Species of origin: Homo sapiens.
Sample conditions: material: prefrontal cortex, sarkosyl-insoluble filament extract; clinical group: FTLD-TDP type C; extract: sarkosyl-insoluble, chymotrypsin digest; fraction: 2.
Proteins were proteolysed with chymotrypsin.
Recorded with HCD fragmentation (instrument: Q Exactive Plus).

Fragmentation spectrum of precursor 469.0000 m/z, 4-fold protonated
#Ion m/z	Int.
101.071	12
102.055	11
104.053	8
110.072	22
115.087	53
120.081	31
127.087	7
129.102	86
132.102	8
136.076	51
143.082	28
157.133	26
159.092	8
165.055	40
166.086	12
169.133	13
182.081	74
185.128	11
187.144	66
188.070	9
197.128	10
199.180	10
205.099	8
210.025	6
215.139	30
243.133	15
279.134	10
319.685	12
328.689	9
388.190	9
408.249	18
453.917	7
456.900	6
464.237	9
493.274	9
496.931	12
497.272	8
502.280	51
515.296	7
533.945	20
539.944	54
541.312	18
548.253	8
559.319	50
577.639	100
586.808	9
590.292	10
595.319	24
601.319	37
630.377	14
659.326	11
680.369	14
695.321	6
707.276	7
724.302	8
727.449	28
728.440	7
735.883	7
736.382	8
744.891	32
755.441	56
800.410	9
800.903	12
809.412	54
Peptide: AALEEQRMEGKKPRVM
Posterior probability: 99%
Other contenders: none
Formula: C78H137N25O24S2
Theoretical neutral mass: 1871.9710 Da
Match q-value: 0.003
Species: Homo sapiens
Measured neutral mass: 1871.971 Da
Specificity: one end was not made by the enzyme
Residues the ladder does not order: Q6-E9, G10-K11, P13-M16
Labelled peaks: 502.280 y4; 630.377 y5 +K; 408.249 y7²⁺ +GK; 680.369 y11²⁺; 453.917 y11³⁺; 744.891 y12²⁺ +E; 496.931 y12³⁺; 809.412 y13²⁺ +E; 539.944 y13³⁺; 577.639 y14³⁺ +L; 601.319 y15³⁺ +A; 143.082 b2 +AA; 243.133 y4-NH3²⁺; 735.883 y12-H2O²⁺; 736.382 y12-NH3²⁺; 800.410 y13-H2O²⁺; 800.903 y13-NH3²⁺; 115.087 a2; 101.071 immonium Q; 102.055 immonium E; 104.053 immonium M